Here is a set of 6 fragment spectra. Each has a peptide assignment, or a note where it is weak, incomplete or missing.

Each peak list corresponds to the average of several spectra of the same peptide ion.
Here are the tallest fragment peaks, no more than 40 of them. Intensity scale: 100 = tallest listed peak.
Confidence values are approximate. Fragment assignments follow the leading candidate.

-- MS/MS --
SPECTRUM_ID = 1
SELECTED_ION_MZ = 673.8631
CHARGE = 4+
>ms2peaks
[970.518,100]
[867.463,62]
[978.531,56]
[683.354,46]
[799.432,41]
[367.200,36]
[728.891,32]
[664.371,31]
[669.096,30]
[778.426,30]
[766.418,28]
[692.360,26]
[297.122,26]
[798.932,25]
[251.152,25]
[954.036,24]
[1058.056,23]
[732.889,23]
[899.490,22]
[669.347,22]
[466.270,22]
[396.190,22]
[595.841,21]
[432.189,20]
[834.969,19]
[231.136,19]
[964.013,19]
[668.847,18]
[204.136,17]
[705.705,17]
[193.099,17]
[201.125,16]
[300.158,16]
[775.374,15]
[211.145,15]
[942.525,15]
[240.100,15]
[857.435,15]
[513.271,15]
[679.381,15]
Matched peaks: y2 = 204.136, int. IP = 211.145, int. L(ox)T = 231.136, b2 = 251.152, int. DAI = 300.158, y3 = 367.200, y4 = 466.270, int. PTQSV = 513.271, y6 = 679.381, b12-H2O²⁺ = 683.354, b12²⁺ = 692.360, b13-H2O²⁺ = 732.889, y7 = 766.418, b7 = 857.435, y8 = 867.463, a8 = 942.525, y18²⁺ = 954.036, b8 = 970.518
First choice: LHTYRDAIPTQSVL(ox)TITSNVVYGK
Chance of being right: 0.90
Other contenders: none close
Elemental formula: C120H194N32O38
Calculated mass: 2691.4232 Da

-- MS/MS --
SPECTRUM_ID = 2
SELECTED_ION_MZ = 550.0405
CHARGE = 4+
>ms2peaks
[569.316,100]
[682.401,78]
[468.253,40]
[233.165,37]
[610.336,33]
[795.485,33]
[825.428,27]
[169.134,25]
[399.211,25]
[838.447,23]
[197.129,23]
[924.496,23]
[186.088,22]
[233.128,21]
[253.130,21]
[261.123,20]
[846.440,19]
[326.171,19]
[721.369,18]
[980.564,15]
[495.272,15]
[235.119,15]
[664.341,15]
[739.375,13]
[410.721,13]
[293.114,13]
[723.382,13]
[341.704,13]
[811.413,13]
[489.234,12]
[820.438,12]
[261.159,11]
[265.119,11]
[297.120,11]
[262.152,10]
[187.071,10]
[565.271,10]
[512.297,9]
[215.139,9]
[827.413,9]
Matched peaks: y6²⁺ = 341.704, y3 = 399.211, y4-NH3 = 495.272, y4 = 512.297, y6 = 682.401, y7 = 795.485, y9 = 980.564
First choice: LF(deam)LGHGAEVYEGQIIGIHSR
Chance of being right: 0.90
Other contenders: none close
Elemental formula: C100H153N27O29
Calculated mass: 2196.1328 Da

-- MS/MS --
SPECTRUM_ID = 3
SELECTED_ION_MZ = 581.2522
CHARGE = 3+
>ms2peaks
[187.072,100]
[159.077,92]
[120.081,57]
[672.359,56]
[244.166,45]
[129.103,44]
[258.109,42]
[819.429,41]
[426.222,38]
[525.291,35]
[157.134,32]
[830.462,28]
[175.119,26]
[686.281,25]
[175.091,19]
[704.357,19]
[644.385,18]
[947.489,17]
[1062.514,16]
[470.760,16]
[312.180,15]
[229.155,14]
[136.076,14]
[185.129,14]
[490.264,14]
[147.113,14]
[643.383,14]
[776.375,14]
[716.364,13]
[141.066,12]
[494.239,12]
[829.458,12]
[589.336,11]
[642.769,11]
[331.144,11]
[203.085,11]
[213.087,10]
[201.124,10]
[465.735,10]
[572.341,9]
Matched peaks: immonium F = 120.081, int. AL-CO = 157.134, a2 = 159.077, y1 = 175.119, int. AL = 185.129, b2 = 187.072, int. LS = 201.124, b3 = 258.109, y2 = 312.180, y3 = 426.222, y7-NH3²⁺ = 465.735, y4 = 525.291, y9²⁺ = 642.769, y5 = 672.359, y10²⁺ = 686.281, y6 = 819.429, y7 = 947.489, y8 = 1062.514
First choice: DAALSC(cys)DQFFVNHR
Chance of being right: 0.99
Other contenders: none close
Elemental formula: C73H108N22O24S2
Calculated mass: 1740.7348 Da

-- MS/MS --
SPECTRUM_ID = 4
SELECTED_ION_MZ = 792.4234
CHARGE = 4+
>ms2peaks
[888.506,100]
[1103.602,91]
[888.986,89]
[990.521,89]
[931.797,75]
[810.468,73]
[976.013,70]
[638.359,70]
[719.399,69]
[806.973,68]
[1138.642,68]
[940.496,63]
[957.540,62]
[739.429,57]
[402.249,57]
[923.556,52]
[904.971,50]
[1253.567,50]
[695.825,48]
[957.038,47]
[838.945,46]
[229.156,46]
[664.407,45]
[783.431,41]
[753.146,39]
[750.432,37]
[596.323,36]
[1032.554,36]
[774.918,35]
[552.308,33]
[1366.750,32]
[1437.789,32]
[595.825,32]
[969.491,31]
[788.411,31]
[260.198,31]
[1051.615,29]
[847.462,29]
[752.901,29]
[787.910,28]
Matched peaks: y4 = 402.249, b11²⁺ = 552.308, y14²⁺ = 719.399, y7 = 739.429, y15-NH3²⁺ = 774.918, y15²⁺ = 783.431, y8 = 810.468, y16-NH3²⁺ = 838.945, y16²⁺ = 847.462, y17²⁺ = 904.971, y9 = 923.556, y18²⁺ = 940.496, y19²⁺ = 976.013, b10 = 990.521, y20²⁺ = 1032.554, y10 = 1051.615, b11 = 1103.602, y11 = 1138.642, y13 = 1366.750, y14 = 1437.789
First choice: GNGVNQHVLAILAADQQADLSQLASHIGGLR
Chance of being right: 0.80
Other contenders: NGVNQH(cam)VLAILAADQQADLSQLASHIGGLR (0.05)

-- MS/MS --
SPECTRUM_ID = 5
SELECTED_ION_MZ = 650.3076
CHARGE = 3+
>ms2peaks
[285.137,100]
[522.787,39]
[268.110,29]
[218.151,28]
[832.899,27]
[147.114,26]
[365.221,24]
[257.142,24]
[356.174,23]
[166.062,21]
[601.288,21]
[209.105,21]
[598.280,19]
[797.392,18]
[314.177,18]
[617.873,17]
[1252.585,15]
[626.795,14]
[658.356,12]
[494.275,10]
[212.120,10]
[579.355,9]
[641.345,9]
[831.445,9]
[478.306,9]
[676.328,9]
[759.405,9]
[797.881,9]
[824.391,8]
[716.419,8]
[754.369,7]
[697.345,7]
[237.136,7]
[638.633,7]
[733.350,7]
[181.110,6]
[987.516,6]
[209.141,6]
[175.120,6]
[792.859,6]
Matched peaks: y1 = 147.114, int. HA-CO = 181.110, int. HA = 209.105, y2 = 218.151, a2 = 257.142, b2 = 285.137, b3 = 356.174, y3 = 365.221, y4 = 478.306, y8²⁺ = 494.275, y9²⁺ = 522.787, y5 = 579.355, b6 = 598.280, y17³⁺ = 601.288, y11²⁺ = 626.795, y12²⁺ = 676.328, b7 = 697.345, y6 = 716.419, y13²⁺ = 733.350, b8 = 754.369, b15²⁺ = 792.859, y16-NH3²⁺ = 824.391, y7 = 831.445, y16²⁺ = 832.899, y11 = 1252.585
First choice: FHAGANVGC(triox)GRDHTLFAK
Chance of being right: 0.99
Other contenders: none close
Elemental formula: C83H125N27O26S
Calculated mass: 1947.9010 Da

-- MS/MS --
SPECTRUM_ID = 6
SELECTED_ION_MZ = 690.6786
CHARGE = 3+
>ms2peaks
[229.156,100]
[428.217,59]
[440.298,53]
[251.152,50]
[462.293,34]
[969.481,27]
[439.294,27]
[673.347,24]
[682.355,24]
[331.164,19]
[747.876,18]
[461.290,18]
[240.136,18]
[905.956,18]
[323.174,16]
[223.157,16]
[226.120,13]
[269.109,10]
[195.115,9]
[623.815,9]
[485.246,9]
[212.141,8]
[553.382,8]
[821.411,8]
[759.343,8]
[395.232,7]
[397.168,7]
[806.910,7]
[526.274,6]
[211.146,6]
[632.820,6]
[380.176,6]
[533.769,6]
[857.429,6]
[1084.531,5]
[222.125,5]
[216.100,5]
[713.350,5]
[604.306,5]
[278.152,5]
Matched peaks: b2-H2O = 240.136, y3 = 395.232, b8-H2O²⁺ = 485.246, y10-NH3²⁺ = 533.769, b8-H2O = 969.481, b9-H2O = 1084.531
First choice: EKPTW(kyn)LEVDAGKMEGTFK
Chance of being right: 0.60
Other contenders: none close

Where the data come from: Sample: Escherichia coli. Fragmentation type: HCD.